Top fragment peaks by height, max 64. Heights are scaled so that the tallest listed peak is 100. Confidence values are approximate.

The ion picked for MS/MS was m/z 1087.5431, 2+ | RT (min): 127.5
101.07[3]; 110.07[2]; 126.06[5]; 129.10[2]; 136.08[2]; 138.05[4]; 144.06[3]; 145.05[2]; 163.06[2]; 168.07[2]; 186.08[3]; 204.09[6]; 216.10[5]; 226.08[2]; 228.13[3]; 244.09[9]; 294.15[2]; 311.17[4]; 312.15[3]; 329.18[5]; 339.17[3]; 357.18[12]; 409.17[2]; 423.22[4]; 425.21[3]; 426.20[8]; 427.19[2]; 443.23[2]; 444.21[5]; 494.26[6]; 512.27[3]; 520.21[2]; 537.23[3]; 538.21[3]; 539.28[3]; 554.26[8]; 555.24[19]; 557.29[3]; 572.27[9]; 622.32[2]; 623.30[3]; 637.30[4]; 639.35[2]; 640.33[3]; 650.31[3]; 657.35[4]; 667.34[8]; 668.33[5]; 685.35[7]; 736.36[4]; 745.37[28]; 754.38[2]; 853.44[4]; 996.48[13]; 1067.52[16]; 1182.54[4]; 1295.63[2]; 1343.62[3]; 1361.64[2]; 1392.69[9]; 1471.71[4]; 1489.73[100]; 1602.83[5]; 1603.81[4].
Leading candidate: QSLNELPPLDAPYVC(cam)TSAAK
Match probability: 99%
Modified residues: carbamidomethylation on C15 | Molecular formula: C95H152N24O32S | Mass error: -0.4 ppm | Explained intensity: 80% | Bonds covered: 12 of 19
Ion assignments:
mz,ion
637.30,y6
736.36,y7
996.48,y9
1067.52,y10
1182.54,y11
1295.63,y12
1392.69,y13
1489.73,y14
745.37,y14++
1602.83,y15
216.10,b2
329.18,b3
443.23,b4
572.27,b5
685.35,b6
129.10,y1-H2O
1471.71,y14-H2O
311.17,b3-H2O
312.15,b3-NH3
425.21,b4-H2O
426.20,b4-NH3
554.26,b5-H2O
555.24,b5-NH3
667.34,b6-H2O
668.33,b6-NH3
101.07,a1
657.35,a6
226.08,int(NE-H2O)
228.13,int(LN)
244.09,int(NE)
339.17,int(LNE-H2O)
357.18,int(LNE)
423.22,int(PPLD)
444.21,int(SLNE)
494.26,int(PPLDA)
136.08,imm Y

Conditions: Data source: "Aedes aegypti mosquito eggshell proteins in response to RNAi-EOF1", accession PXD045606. Biological source: Aedes aegypti aegypti. The sample: material: eggshell from mature ovarian follicles; extract: 6 M guanidine hydrochloride extraction, gel band; time: 4 days after blood meal. Cleaved with trypsin. These spectra were measured on Q Exactive Plus.